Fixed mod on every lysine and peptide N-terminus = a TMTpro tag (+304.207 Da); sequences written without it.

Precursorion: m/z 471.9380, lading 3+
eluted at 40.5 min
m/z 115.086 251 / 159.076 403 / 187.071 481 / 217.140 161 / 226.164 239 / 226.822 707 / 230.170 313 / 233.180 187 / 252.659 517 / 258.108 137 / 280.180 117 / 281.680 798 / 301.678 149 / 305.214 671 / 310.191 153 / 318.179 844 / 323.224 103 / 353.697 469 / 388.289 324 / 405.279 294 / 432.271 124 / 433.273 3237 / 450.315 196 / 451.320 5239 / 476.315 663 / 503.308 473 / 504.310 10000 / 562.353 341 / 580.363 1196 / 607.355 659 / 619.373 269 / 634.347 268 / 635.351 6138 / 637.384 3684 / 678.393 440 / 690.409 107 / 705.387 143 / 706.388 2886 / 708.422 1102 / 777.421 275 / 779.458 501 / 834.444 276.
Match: QAMAAGEK, probability 99%
Modified residues: only the fixed ones; Formula: C48[13C]14H106N12[15N]4O18S; Monoisotopic mass: 1412.7943 Da; Matched intensity: 88%; Bond coverage: 7 of 7; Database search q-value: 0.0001; Observed mass: 1412.792 Da
What each peak is:
m/z 115.086 251 unknown / 159.076 403 internal GE-CO / 187.071 481 internal GE / 217.140 161 unknown / 226.164 239 y1++ / 226.822 707 unknown / 230.170 313 unknown / 233.180 187 unknown / 252.659 517 unknown / 258.108 137 internal AGE / 280.180 117 unknown / 281.680 798 y2-H2O++ / 301.678 149 unknown / 305.214 671 whole tag / 310.191 153 y3-H2O++ / 318.179 844 unknown / 323.224 103 unknown / 353.697 469 unknown / 388.289 324 unknown / 405.279 294 a1+ / 432.271 124 unknown / 433.273 3237 b1+ / 450.315 196 unknown / 451.320 5239 y1+ / 476.315 663 a2+ / 503.308 473 unknown / 504.310 10000 b2+ / 562.353 341 y2-H2O+ / 580.363 1196 y2+ / 607.355 659 a3+ / 619.373 269 y3-H2O+ / 634.347 268 unknown / 635.351 6138 b3+ / 637.384 3684 y3+ / 678.393 440 a4+ / 690.409 107 y4-H2O+ / 705.387 143 unknown / 706.388 2886 b4+ / 708.422 1102 y4+ / 777.421 275 b5+ / 779.458 501 y5+ / 834.444 276 b6+.

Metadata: Proteins were digested with trypsin. Instrument | Orbitrap Fusion Lumos.